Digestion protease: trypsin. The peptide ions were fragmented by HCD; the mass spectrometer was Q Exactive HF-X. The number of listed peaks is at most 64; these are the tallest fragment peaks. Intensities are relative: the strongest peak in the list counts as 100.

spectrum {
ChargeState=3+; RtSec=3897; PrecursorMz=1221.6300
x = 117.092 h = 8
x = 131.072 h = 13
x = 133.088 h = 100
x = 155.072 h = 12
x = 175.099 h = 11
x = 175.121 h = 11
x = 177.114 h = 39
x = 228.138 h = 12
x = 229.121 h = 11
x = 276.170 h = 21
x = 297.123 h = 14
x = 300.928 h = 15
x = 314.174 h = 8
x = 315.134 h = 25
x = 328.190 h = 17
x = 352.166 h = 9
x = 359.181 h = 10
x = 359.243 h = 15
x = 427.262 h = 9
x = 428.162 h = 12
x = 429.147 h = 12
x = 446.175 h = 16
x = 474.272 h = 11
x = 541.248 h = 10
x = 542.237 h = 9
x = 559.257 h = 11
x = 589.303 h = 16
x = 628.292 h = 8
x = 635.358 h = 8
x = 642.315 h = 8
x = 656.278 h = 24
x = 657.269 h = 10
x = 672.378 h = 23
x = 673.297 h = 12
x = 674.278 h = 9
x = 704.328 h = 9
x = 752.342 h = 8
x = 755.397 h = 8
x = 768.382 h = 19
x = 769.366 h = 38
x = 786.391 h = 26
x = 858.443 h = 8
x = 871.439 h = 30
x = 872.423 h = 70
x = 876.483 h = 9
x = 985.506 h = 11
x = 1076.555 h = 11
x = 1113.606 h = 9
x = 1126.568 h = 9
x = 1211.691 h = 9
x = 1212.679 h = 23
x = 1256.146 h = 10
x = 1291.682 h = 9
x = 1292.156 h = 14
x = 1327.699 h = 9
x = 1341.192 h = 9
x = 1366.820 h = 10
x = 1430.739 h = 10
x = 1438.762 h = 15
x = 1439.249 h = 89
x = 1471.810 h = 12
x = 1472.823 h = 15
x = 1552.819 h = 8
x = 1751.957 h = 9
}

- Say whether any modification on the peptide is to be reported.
  Yes. Reportable: deamidation on N29.

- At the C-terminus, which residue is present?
  That is arginine (R).

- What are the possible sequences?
  EANMLNIPVVAMIDTNANPEVVDVKIPAN[Deamidated]DDAIR
Confidence in the match: very strong
Not ruled out: n/a

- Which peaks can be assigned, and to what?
  y1 +R at 175.121; y3 +AI at 359.243; y4 +D at 474.272; y5 +D at 589.303; y6 +N[Deamidated] at 704.328; y8 +PA at 872.423; y9 +I at 985.506; y10 +K at 1113.606; y11 +V at 1212.679; y12 +D at 1327.699; y16 at 1751.957; y16^2 at 876.483; y20^2 at 1076.555; y23^2 +MID at 1256.146; y25^2 +VA at 1341.192; y27^2 +PV at 1439.249; y29^2 +NI at 1552.819; b3 +EAN at 315.134; b4 +M at 446.175; b5 +L at 559.257; b6 +N at 673.297; b7 +I at 786.391; y27-NH3^2 at 1430.739; b3-H2O at 297.123; b4-H2O at 428.162; b4-NH3 at 429.147; b5-H2O at 541.248; b5-NH3 at 542.237; b6-NH3 at 656.278; b7-H2O at 768.382; b7-NH3 at 769.366; internal LN at 228.138; internal ID at 229.121; internal VVD at 314.174; internal EVV at 328.190; internal NML at 359.181

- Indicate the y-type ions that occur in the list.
  y1, y3, y4, y5, y6, y8, y9, y10, y11, y12, y16, y20, y23, y25, y27 and y29.

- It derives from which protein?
  Small ribosomal subunit protein uS2 (rpsB, A0ABS7V4V1, Leuconostoc gelidum), residues 175 to 208 (other genes whose proteins hold it: 1).

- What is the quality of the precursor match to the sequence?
  We calculate m/z 1221.6183, so the error is +9.6 ppm.

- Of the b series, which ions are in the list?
  b3, b4, b5, b6 and b7.